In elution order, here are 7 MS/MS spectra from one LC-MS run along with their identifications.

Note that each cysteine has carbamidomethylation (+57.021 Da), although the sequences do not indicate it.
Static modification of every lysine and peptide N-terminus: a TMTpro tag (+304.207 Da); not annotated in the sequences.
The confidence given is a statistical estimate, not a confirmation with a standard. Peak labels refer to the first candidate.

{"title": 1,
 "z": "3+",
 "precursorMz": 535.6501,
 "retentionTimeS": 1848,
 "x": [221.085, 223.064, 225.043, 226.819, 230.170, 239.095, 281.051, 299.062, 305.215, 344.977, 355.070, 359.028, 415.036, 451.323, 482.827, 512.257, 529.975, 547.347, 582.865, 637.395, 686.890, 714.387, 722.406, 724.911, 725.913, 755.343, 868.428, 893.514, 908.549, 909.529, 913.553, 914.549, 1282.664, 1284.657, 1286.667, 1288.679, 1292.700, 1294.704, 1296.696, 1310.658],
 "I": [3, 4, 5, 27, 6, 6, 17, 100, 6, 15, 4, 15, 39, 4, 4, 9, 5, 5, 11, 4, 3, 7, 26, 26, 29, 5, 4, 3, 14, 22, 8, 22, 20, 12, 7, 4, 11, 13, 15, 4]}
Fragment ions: 582.865 = b5++; 512.257 = y4; 305.215 = tag ion; 529.975 = p-NH3+++; 755.343 = y6; 547.347 = b4++; 868.428 = y7; 482.827 = b3++
Likeliest peptide: KLNEAHER [90%]
PTMs: only the fixed ones; Formula: C57[13C]14H119N17[15N]4O20; Mass error: -0.4 ppm; Bond coverage: 5 of 7; Protein match: Hypthetical protein (Bd2100, Q6MLB4); Protein's organism: Bdellovibrio bacteriovorus; Neutral mass: 1603.928 Da

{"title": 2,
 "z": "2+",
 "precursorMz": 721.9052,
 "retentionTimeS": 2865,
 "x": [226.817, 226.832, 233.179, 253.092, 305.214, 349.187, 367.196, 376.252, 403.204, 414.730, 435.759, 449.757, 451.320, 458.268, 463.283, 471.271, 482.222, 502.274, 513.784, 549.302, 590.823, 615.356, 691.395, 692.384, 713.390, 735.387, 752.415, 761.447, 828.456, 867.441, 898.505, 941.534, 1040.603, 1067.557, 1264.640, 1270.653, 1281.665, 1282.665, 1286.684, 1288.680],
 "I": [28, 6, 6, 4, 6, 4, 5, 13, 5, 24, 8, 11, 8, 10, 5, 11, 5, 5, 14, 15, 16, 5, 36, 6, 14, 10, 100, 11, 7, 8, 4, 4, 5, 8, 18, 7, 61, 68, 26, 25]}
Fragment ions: 752.415 = y6; 691.395 = b4; 414.730 = b5++; 713.390 = p-NH3++; 376.252 = b1; 471.271 = b6++; 735.387 = y6-NH3; 1067.557 = y9; 867.441 = y7; 828.456 = b5; 305.214 = tag ion; 615.356 = y5; 403.204 = y3; 1040.603 = b7; 502.274 = y4; 463.283 = b2; 941.534 = b6; 253.092 = internal-DH
Likeliest peptide: ASIDHLVNNR [99%]
PTMs: only the fixed ones; Formula: C55[13C]7H104N18[15N]2O19; Mass error: -0.3 ppm; Bond coverage: 7 of 9; Protein match: NADH dehydrogenase I chain M (nuoM, Q6MGN7); Protein's organism: Bdellovibrio bacteriovorus; Neutral mass: 1441.796 Da

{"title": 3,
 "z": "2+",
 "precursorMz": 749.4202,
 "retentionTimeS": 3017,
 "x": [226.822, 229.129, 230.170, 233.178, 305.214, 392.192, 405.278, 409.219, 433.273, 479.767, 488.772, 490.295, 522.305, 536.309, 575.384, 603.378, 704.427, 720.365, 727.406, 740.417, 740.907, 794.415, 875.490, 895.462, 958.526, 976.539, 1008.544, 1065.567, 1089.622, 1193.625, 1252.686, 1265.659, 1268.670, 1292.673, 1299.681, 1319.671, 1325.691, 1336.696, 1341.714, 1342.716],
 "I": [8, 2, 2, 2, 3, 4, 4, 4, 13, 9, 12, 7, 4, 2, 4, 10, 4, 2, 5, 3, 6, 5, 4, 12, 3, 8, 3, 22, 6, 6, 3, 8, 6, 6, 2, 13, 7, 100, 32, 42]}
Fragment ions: 1065.567 = y10; 433.273 = b1; 895.462 = y8; 603.378 = b3; 976.539 = b7; 490.295 = b2; 1089.622 = b8; 740.907 = p-NH3++; 794.415 = y7; 522.305 = y4; 575.384 = a3; 704.427 = b4; 875.490 = b6; 392.192 = y3-NH3; 405.278 = a1; 409.219 = y3; 740.417 = p-H2O++; 1008.544 = y9; 958.526 = b7-H2O; 305.214 = tag ion; 1252.686 = b9; 229.129 = y2-NH3; 720.365 = y6-NH3
Likeliest peptide: QGITGNTLYAR [99%]
PTMs: only the fixed ones; Formula: C59[13C]7H109N17[15N]2O20; Mass error: -0.9 ppm; Bond coverage: 8 of 10; Protein match: Pyruvate dehydrogenase E1 component (ace, Q6MQR6); Protein's organism: Bdellovibrio bacteriovorus; Neutral mass: 1496.826 Da

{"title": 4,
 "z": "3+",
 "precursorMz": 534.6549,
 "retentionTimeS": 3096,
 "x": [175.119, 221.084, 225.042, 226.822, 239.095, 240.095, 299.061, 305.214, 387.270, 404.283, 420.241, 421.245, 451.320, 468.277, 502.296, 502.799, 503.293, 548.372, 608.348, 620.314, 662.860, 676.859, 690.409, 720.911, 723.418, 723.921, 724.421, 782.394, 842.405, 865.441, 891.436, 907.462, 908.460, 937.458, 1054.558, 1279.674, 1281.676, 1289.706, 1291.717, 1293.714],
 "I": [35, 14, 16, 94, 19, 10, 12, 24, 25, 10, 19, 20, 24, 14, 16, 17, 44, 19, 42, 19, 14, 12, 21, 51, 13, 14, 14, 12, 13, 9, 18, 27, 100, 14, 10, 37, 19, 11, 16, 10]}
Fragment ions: 608.348 = b5++; 175.119 = y1; 387.270 = y3; 305.214 = tag ion; 502.296 = y4; 865.441 = y7
Likeliest peptide: KAYEDVIR [90%]
PTMs: only the fixed ones; Formula: C60[13C]14H122N14[15N]4O20; Mass error: -0.3 ppm; Bond coverage: 4 of 7; Protein match: Uncharacterized protein (Bd2932, Q6MJ51); Protein's organism: Bdellovibrio bacteriovorus; Neutral mass: 1600.943 Da

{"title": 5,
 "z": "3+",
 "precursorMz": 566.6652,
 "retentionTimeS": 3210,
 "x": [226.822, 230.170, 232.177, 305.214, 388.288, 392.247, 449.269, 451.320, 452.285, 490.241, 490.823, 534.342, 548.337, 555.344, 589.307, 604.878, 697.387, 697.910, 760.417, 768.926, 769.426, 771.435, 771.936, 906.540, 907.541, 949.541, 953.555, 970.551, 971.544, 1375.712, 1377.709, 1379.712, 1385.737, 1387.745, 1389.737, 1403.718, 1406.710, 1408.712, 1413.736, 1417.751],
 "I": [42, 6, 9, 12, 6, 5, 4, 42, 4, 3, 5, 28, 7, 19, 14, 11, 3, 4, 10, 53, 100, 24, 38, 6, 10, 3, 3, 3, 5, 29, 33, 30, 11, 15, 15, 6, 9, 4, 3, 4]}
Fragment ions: 555.344 = b5++; 589.307 = y4; 305.214 = tag ion; 604.878 = b6++; 548.337 = b3; 490.823 = b4++; 392.247 = b1; 697.910 = b7++; 449.269 = b2; 490.241 = y3
Likeliest peptide: SGVKEVWER [90%]
PTMs: only the fixed ones; Formula: C64[13C]14H126N16[15N]4O21; Mass error: -1.2 ppm; Bond coverage: 7 of 8; Protein match: Protein translocase subunit SecA (secA, Q6MR29); Protein's organism: Bdellovibrio bacteriovorus; Neutral mass: 1696.974 Da

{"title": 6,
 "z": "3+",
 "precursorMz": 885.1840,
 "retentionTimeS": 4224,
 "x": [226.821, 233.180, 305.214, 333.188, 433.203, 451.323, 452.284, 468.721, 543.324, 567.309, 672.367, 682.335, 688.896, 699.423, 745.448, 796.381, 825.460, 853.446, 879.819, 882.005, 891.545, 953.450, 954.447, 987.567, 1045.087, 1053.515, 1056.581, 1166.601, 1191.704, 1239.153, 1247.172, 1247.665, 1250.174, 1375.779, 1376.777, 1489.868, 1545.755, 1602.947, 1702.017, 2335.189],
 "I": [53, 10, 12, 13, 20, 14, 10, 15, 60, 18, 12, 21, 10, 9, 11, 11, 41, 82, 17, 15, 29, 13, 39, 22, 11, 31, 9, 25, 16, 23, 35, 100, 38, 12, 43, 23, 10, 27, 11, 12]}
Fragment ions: 825.460 = b9++; 891.545 = y5; 882.005 = b10++; 451.323 = y1; 305.214 = tag ion; 699.423 = b7++
Likeliest peptide: KVEVEGFHDLPETLK [90%]
PTMs: only the fixed ones; Formula: C103[13C]21H200N22[15N]6O34; Mass error: -0.3 ppm; Bond coverage: 4 of 14; Protein match: Inorganic pyrophosphatase (ppa, A0A1Z3NBQ6); Protein's organism: Bdellovibrio bacteriovorus; Neutral mass: 2652.530 Da
Further peaks fit a co-eluting peptide: FDDNSAVLINASKEPIGTR, 3+, precursor 885.82. Ions: 333.188 = y3; 543.324 = y5; 567.309 = b2; 672.367 = y6; 682.335 = b3; 796.381 = b4; 954.447 = b6; 1053.515 = b7; 1166.601 = b8; 1191.704 = y8; 1376.777 = y10; 1489.868 = y11; 1602.947 = y12; 1702.017 = y13

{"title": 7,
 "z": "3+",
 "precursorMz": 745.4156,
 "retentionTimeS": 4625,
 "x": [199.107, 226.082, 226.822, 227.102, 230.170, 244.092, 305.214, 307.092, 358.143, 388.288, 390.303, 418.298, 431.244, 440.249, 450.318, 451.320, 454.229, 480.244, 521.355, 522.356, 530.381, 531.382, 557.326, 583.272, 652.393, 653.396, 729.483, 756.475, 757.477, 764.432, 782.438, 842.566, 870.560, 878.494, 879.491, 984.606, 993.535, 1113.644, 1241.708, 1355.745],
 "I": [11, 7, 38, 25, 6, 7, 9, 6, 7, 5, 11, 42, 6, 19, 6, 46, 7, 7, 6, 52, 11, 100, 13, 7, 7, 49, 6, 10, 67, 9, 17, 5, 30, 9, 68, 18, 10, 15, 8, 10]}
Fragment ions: 531.382 = b2; 879.491 = y5; 757.477 = b4; 522.356 = y2; 653.396 = y3; 451.320 = y1; 418.298 = b1; 870.560 = b5; 227.102 = internal-PE; 440.249 = y5++; 984.606 = b6; 782.438 = y4; 1113.644 = b7; 390.303 = a1; 199.107 = internal-PE-CO; 993.535 = y6; 1355.745 = b9; 764.432 = y4-H2O; 305.214 = tag ion; 1241.708 = b8; 358.143 = internal-PEM; 583.272 = internal-PELNE; 244.092 = internal-NE; 226.082 = internal-NE-H2O; 454.229 = internal-PELN; 729.483 = a4; 431.244 = y5-H2O++; 842.566 = a5
Likeliest peptide: ILPELNEQNPEMAK [99%]
PTMs: only the fixed ones; Formula: C86[13C]14H166N20[15N]4O30S; Mass error: -1.1 ppm; Bond coverage: 12 of 13; Protein match: ABC-type multidrug transport system substrate-binding protein (Bd1770, Q6MM72); Protein's organism: Bdellovibrio bacteriovorus; Neutral mass: 2233.225 Da

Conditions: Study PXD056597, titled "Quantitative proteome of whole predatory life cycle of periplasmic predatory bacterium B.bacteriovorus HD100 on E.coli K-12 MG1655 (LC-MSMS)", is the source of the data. The sample was taken from Bdellovibrio bacteriovorus HD100. The sample: strain: HD100 and K-12 MG1655; material: cell pellet; genotype: wild type; medium: Ca/HEPES buffer. Protease used: trypsin. These spectra were measured on Orbitrap Fusion Lumos.